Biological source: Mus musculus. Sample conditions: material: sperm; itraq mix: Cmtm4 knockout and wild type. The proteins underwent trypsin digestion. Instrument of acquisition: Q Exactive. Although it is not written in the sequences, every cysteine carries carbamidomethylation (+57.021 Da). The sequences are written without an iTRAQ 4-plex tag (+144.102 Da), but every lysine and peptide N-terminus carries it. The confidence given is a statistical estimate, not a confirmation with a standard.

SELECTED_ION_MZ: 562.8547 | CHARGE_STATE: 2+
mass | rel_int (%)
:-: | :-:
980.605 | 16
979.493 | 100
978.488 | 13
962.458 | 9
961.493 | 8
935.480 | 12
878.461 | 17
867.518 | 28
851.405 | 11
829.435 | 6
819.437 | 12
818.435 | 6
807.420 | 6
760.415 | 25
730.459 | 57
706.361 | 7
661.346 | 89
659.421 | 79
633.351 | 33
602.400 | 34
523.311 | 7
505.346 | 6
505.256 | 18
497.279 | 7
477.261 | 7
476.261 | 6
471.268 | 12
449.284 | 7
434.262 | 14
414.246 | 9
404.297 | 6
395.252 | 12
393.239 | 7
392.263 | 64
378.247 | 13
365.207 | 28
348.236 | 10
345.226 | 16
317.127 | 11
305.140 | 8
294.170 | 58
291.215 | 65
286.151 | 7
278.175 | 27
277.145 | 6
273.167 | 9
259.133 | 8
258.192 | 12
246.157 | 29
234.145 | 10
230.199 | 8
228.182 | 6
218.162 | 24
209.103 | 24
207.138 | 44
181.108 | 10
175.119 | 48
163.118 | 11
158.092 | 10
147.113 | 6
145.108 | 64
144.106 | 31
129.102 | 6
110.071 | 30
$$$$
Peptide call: IHAGPITK, 0.99
Formula: C46[13C]6H89N13[15N]2O12
Precursor mass error: -0.8 ppm
Bonds covered: 7 of 7
Species: Mus musculus
Residues whose order the peaks leave open: none
Peak assignments:
y5+: 659.421
y1+: 291.215
y2+: 392.263
tag ion: 145.108
y6+: 730.459
y4+: 602.400
immonium H: 110.071
y7+: 867.518
y7++: 434.262
b2+: 395.252
b1+: 258.192
a1+: 230.199
b4+: 523.311
y3+: 505.346